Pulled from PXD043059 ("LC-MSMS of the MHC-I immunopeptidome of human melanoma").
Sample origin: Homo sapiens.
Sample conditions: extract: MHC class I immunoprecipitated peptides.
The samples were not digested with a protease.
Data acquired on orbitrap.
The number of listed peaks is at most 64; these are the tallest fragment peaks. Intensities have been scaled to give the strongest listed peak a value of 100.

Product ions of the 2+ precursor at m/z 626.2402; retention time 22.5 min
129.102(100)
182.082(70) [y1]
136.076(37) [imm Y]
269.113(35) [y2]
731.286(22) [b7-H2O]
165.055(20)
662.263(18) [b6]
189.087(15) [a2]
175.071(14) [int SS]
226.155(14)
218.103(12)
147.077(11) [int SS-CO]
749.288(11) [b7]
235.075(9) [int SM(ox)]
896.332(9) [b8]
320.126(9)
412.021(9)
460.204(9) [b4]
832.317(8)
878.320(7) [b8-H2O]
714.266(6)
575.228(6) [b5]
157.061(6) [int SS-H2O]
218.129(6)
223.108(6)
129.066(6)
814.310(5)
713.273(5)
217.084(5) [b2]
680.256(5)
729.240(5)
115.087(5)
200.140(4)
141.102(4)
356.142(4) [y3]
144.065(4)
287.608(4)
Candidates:
  DTKDDSSM(ox)SSY (confidence 99%)
Chemical formula: C48H74N12O25S
Monoisotopic mass: 1250.4609 Da
Mass error: +4.0 ppm
Bond coverage: 8 of 10
From protein: TBC1 domain family member 9 (TBC1D9, Q6ZT07)
Protein positions: 1155-1165